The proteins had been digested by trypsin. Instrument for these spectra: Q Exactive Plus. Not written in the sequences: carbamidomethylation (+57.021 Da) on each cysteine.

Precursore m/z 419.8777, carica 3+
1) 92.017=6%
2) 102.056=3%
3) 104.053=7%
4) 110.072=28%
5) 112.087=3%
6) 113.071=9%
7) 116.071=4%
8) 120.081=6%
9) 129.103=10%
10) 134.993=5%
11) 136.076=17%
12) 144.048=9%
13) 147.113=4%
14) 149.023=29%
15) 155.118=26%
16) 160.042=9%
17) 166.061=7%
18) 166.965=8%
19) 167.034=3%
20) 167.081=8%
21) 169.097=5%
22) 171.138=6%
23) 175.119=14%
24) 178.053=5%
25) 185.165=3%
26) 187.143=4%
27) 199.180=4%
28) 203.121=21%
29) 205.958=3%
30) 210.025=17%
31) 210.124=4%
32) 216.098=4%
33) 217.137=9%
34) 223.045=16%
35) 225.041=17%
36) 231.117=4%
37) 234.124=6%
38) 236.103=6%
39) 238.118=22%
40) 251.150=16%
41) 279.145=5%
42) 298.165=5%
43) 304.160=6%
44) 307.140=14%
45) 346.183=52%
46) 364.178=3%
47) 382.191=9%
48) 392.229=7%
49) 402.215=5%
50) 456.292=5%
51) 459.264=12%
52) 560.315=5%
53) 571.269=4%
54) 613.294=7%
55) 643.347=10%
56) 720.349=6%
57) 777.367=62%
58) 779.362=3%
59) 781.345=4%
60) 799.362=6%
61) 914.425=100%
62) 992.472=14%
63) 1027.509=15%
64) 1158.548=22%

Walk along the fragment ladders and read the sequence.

Precursor neutral mass is 1256.611 Da (m/z 419.8777, charge state 3+).

y series from the C-terminal end, starting value H2O + H+ (19.018):
y1 175.119: +156.101 = R
y3 346.183: +171.064 = possibly G + N
y4 459.264: +113.081 = L/I
y5 560.315: +101.051 = T
y6 720.349: +160.034 = C(+57.02)
y7 777.367: +57.018 = G
y8 914.425: +137.058 = H
y9 1027.509: +113.084 = L/I
y10 1158.548: +131.039 = M
Step from the final y ion to the whole peptide (MH+): 99.07 = V

b ions: N-terminus first, starting mass one proton (1.007):
b2 231.117: +230.110 = possibly E + T, or M + V
b ion 799.362: +568.245 = an unassigned stretch

From these steps alone: VMLHGCTL[171.064]R. Read L as L or I.

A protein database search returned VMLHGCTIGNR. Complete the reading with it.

- GN: calculated 171.064, observed 171.064
The whole peptide comes to 1256.612 Da, against 1256.611 measured.

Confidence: near certain, 99%
Peak identities: 104.053 M immonium, 110.072 H immonium, 112.087 R-NH3 immonium, 175.119 y(1), 203.121 a(2), 231.117 b(2), 251.150 int(LH), 346.183 y(3), 382.191 int(MLH), 459.264 y(4), 560.315 y(5), 571.269 y(10)-NH3^2+, 720.349 y(6), 777.367 y(7), 781.345 b(7)-H2O, 799.362 b(7), 914.425 y(8), 1027.509 y(9), 1158.548 y(10)